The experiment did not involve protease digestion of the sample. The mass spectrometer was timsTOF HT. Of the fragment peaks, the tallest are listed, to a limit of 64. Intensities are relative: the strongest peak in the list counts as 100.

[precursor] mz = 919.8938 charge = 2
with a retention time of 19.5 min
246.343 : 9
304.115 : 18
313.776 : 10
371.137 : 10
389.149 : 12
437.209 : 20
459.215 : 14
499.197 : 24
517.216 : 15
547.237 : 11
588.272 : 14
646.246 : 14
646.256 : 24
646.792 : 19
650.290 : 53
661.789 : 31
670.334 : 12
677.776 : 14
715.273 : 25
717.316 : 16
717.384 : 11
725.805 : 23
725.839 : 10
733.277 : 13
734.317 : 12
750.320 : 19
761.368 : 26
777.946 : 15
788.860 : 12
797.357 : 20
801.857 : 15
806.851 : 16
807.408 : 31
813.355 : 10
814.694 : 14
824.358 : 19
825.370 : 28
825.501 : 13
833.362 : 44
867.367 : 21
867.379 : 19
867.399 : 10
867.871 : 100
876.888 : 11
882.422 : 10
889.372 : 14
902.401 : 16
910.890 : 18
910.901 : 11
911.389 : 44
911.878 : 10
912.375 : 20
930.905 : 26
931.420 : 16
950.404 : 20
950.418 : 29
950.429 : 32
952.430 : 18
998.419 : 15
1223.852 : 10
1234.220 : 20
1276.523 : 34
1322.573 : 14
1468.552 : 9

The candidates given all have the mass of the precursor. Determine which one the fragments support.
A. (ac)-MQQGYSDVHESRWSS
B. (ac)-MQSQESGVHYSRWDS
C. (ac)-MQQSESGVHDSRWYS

Select B ((ac)-MQSQESGVHYSRWDS).

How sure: 99%
Annotation: [(650.29, "y5"), (833.36, "y14^2"), (911.39, "parent-NH3^2"), (1276.52, "b11"), (661.79, "y11^2"), (950.42, "y7"), (715.27, "b6-H2O"), (499.20, "b4-H2O"), (867.37, "b14^2"), (824.36, "y14-H2O^2"), (910.89, "parent-H2O^2"), (717.32, "y12-NH3^2"), (517.22, "b4"), (889.37, "b8"), (646.25, "b5"), (588.27, "y10-H2O^2"), (1322.57, "y11"), (733.28, "b6"), (389.15, "b3"), (813.36, "y6"), (371.14, "b3-H2O")]